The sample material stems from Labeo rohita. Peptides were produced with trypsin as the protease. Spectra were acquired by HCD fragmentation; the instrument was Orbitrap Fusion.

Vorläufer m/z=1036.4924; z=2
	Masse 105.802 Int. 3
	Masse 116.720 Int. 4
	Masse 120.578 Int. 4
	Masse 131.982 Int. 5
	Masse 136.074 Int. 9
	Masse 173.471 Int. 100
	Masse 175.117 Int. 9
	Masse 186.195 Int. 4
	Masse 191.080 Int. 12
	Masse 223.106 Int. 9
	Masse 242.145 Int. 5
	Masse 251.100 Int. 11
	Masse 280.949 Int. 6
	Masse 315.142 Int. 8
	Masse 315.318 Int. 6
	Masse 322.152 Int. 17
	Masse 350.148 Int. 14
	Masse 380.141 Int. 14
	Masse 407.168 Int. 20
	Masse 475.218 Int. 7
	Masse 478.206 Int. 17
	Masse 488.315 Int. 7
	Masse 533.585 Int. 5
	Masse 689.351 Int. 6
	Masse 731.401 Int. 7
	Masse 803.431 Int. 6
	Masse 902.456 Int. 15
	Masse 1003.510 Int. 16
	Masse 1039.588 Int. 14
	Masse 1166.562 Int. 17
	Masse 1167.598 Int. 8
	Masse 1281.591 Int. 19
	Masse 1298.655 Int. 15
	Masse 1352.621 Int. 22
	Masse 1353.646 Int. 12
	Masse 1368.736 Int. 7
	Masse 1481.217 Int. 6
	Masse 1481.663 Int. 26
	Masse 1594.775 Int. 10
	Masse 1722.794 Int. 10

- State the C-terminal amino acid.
  That is arginine (R).

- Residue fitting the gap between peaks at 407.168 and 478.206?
  For a gap of 71.038, the match is alanine (A), with residue mass 71.037.

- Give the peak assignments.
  {"175.12": "y1 +R", "488.32": "y4 +VLT", "731.40": "y7 +GGE", "902.46": "y9 +GN", "1003.51": "y10 +T", "1166.56": "y11 +Y", "1281.59": "y12 +D", "1352.62": "y13 +A", "1481.66": "y14 +E", "1594.78": "y15 +I", "1722.79": "y17 +GA", "350.15": "b2 +YW", "407.17": "b3 +G", "478.21": "b4 +A", "322.15": "a2", "315.14": "internal WGA", "380.14": "internal DYT", "136.07": "immonium Y"}

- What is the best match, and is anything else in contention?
  YWGAIEADYTGNGGEVLTR
Estimated confidence: near certain
Next best: n/a

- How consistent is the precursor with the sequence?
  With a calculated m/z of 1036.4896, the error comes to +2.7 ppm.

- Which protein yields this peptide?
  Myoglobin (ROHU_018414, A0A498NDP2), residues 53 to 71 (shared; other genes: 1).

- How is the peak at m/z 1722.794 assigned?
  m/z 1722.794 is labelled y17, which refers to the last 17 residues (GAIEADYTGNGGEVLTR), charge 1+.

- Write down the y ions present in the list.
  y1, y4, y7, y9, y10, y11, y12, y13, y14, y15 and y17.